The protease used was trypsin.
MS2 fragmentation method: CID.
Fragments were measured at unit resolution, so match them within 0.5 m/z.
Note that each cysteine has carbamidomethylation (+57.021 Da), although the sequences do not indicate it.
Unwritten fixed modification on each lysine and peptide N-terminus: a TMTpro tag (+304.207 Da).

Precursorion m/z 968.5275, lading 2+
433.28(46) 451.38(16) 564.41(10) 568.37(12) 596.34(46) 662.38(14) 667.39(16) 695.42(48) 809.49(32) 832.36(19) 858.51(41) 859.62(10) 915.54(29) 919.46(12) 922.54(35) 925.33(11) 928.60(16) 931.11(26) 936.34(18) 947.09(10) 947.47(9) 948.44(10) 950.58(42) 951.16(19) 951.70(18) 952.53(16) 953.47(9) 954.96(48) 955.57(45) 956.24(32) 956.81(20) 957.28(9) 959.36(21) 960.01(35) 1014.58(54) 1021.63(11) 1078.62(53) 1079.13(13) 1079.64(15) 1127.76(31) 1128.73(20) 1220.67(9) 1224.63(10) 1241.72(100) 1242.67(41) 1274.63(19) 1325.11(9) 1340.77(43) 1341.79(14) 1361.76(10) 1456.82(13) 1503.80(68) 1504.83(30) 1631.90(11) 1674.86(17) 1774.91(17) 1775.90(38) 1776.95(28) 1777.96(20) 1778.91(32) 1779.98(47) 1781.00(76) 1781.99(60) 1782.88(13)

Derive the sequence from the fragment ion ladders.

The uncharged mass of the precursor at m/z 968.5275 (2+) is 1935.040 Da.

y ions in order from the C-terminus, measured from water plus a proton (19.018):
y ion 662.38: +643.36 = an unread stretch
y ion 809.49: +147.11 = F
y ion 922.54: +113.05 = L/I
y ion 1021.63: +99.09 = V
y ion 1078.62: +56.99 = G
y ion 1241.72: +163.10 = Y
y ion 1340.77: +99.05 = V
y ion 1503.80: +163.03 = Y
From the final y ion to the full peptide (MH+): 432.25 = Q with the terminal +304.21

b series | from N-terminus | start H+ (1.007):
b1 433.28: +432.27 = Q with the terminal +304.21
b2 596.34: +163.06 = Y
b3 695.42: +99.08 = V
b4 858.51: +163.09 = Y
b5 915.54: +57.03 = G
b6 1014.58: +99.04 = V
b7 1127.76: +113.18 = L/I
b8 1274.63: +146.87 = F
b9 1361.76: +87.13 = S
b ion 1674.86: +313.10 = an unread stretch
Gap between the last b ion and the whole peptide (MH+, less water): 243.18 = a gap that fits D + Q, or E + N, or G + W, or R + S (order open)

So far the sequence reads QYVYGVLFS(313.10 Da)(243.18 Da), with masses in place of the unread parts. Leu and Ile weigh the same, so both are written L.

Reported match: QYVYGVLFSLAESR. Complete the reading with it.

The gap of 313.10 is LAE, calculated 313.164.
The gap of 243.18 is SR, calculated 243.133.
The whole peptide comes to 1935.043 Da, against 1935.040 measured.

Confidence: 99%
Peak identities: 433.28: b1, 568.37: a2, 596.34: b2, 662.38: y6, 667.39: a3, 695.42: b3, 809.49: y7, 858.51: b4, 859.62: b4 13C, 915.54: b5, 922.54: y8, 960.01: precursor-H2O^2, 1014.58: b6, 1021.63: y9, 1078.62: y10, 1127.76: b7, 1128.73: b7 13C, 1224.63: y11-NH3, 1241.72: y11, 1242.67: y11 13C, 1274.63: b8, 1340.77: y12, 1341.79: y12 13C, 1361.76: b9, 1456.82: b10-H2O, 1503.80: y13, 1504.83: y13 13C, 1674.86: b12